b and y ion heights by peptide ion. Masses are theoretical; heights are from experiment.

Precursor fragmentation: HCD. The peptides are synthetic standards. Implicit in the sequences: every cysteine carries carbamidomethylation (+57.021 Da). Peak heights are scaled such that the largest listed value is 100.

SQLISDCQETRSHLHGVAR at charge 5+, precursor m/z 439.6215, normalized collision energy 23
216.098: 40 [b2]
270.156: 12 [y5++]
326.698: 6 [y6++]
329.182: 43 [b3]
378.548: 11 [y10+++]
402.246: 9 [y4]
421.562: 34 [y11+++]
442.266: 17 [b4]
464.248: 48 [y12+++]
517.592: 73 [y13+++]
529.298: 3 [b5]
539.305: 11 [y5]
555.934: 58 [y14+++]
567.318: 4 [y10++]
584.945: 100 [y15+++]
622.639: 6 [y16+++]
631.839: 4 [y11++]
644.325: 3 [b6]
652.389: 3 [y6]
695.869: 3 [y12++]

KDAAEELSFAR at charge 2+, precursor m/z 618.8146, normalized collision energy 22
175.119: 11 [y1]
244.129: 20 [b2]
246.156: 6 [y2]
315.166: 13 [b3]
386.203: 14 [b4]
393.224: 6 [y3]
480.257: 19 [y4]
515.246: 11 [b5]
593.341: 19 [y5]
644.289: 9 [b6]
722.383: 27 [y6]
757.373: 10 [b7]
844.405: 4 [b8]
851.426: 31 [y7]
922.463: 20 [y8]
991.473: 5 [b9]
993.500: 52 [y9]
1062.510: 8 [b10]
1108.527: 100 [y10]

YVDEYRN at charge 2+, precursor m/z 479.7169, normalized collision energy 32
263.139: 8 [b2]
452.225: 22 [y3]
581.268: 20 [y4]
696.295: 100 [y5]
795.363: 24 [y6]

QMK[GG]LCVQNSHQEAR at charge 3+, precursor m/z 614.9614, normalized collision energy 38
175.119: 54 [y1]
246.156: 55 [y2]
260.106: 25 [b2]
375.199: 32 [y3]
485.228: 32 [y8++]
503.257: 76 [y4]
614.778: 34 [y10++]
640.316: 75 [y5]
671.320: 19 [y11++]
727.348: 72 [y6]
841.391: 100 [y7]
969.450: 69 [y8]
1068.518: 29 [y9]
1228.549: 22 [y10]

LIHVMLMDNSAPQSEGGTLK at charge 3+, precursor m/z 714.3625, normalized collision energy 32
147.113: 4 [y1]
260.197: 2 [y2]
364.234: 15 [b3]
418.266: 1 [y4]
458.740: 63 [y9++]
463.303: 12 [b4]
475.287: 7 [y5]
477.251: 4 [b8++]
494.259: 4 [y10++]
534.272: 3 [b9++]
577.788: 6 [b10++]
594.343: 13 [b5]
604.330: 5 [y6]
691.362: 25 [y7]
707.427: 19 [b6]
819.421: 9 [y8]
838.468: 12 [b7]
916.473: 100 [y9]
953.495: 11 [b8]
987.511: 5 [y10]
1067.538: 5 [b9]
1154.570: 3 [b10]
1225.607: 4 [b11]

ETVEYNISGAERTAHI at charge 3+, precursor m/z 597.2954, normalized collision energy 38
132.102: 5 [y1]
231.098: 17 [b2]
269.161: 31 [y2]
299.177: 1 [y5++]
330.166: 5 [b3]
340.198: 5 [y3]
427.728: 6 [y8++]
459.209: 2 [b4]
471.244: 20 [y9++]
527.786: 6 [y10++]
584.807: 6 [y11++]
597.347: 15 [y5]
666.339: 7 [y12++]
726.389: 7 [y6]
730.860: 2 [y13++]
797.426: 6 [y7]
854.448: 40 [y8]
941.480: 100 [y9]
1054.564: 20 [y10]
1168.607: 11 [y11]
1331.670: 2 [y12]

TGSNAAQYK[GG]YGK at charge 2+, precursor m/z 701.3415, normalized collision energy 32
147.113: 12 [y1]
159.076: 26 [b2]
204.134: 37 [y2]
246.108: 13 [b3]
360.151: 9 [b4]
367.198: 53 [y3]
431.188: 27 [b5]
502.226: 8 [b6]
521.769: 4 [y8++]
578.791: 4 [y9++]
609.336: 40 [y4]
630.284: 6 [b7]
772.399: 64 [y5]
793.348: 3 [b8]
900.457: 50 [y6]
971.495: 100 [y7]
1042.532: 47 [y8]
1156.575: 16 [y9]
1243.607: 5 [y10]
1300.628: 4 [y11]

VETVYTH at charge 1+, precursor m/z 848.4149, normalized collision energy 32
156.077: 100 [y1]
229.118: 24 [b2]
257.124: 92 [y2]
330.166: 55 [b3]
420.188: 79 [y3]
429.234: 19 [b4]
519.256: 14 [y4]
620.304: 12 [y5]

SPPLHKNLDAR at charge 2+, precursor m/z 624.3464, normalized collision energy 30
175.119: 5 [y1]
185.092: 24 [b2]
246.156: 100 [y2]
282.145: 13 [b3]
361.183: 2 [y3]
395.229: 8 [b4]
427.236: 12 [y7++]
483.778: 2 [y8++]
532.304: 46 [y9++]
580.830: 51 [y10++]
588.310: 17 [y5]
660.383: 7 [b6]
716.405: 26 [y6]
853.464: 33 [y7]
966.548: 20 [y8]
1002.537: 43 [b9]
1063.601: 71 [y9]

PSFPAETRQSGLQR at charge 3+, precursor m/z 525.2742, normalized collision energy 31
175.119: 2 [y1]
185.092: 14 [b2]
332.160: 3 [b3]
473.265: 10 [y8++]
537.786: 2 [y9++]
573.305: 8 [y10++]
621.831: 100 [y11++]
688.374: 1 [y6]
695.365: 41 [y12++]
738.881: 66 [y13++]

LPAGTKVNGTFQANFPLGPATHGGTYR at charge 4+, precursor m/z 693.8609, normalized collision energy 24
175.119: 5 [y1]
211.144: 11 [b2]
409.547: 5 [y12+++]
480.238: 5 [y9++]
508.749: 16 [y10++]
553.273: 5 [y5]
565.291: 11 [y11++]
607.830: 5 [b12++]
613.817: 100 [y12++]
643.349: 11 [b13++]
687.352: 37 [y13++]
690.332: 11 [y6]
700.370: 11 [b14++]
744.373: 26 [y14++]
773.904: 16 [b15++]
778.398: 21 [y22+++]
778.738: 11 [b24+++]
779.892: 26 [y15++]
843.921: 5 [y16++]
854.766: 11 [y25+++]
917.455: 5 [y17++]
959.469: 5 [y9]
1016.491: 5 [y10]
1226.628: 5 [y12]

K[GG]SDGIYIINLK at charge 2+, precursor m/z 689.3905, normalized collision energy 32
147.113: 39 [y1]
260.197: 42 [y2]
330.177: 31 [b2]
374.240: 100 [y3]
445.204: 29 [b3]
446.232: 6 [b7++]
487.324: 94 [y4]
502.226: 9 [b4]
502.774: 4 [b8++]
559.796: 1 [b9++]
600.408: 43 [y5]
615.310: 38 [b5]
763.471: 98 [y6]
778.373: 40 [b6]
876.555: 14 [y7]
891.457: 47 [b7]
933.577: 56 [y8]
1004.541: 20 [b8]
1048.604: 87 [y9]
1118.584: 19 [b9]
1135.636: 77 [y10]
1231.668: 5 [b10]

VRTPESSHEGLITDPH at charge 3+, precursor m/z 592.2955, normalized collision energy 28
156.077: 14 [y1]
253.130: 90 [y2]
447.725: 7 [b8++]
469.204: 2 [y4]
509.751: 1 [y9++]
512.246: 14 [b9++]
540.757: 15 [b10++]
582.288: 3 [y5]
597.299: 26 [b11++]
653.841: 12 [b12++]
661.305: 1 [y12++]
695.372: 4 [y6]
704.365: 2 [b13++]
752.394: 5 [y7]
757.384: 4 [b7]
761.878: 100 [b14++]
810.405: 2 [b15++]
881.436: 2 [y8]
894.443: 3 [b8]
1023.485: 1 [b9]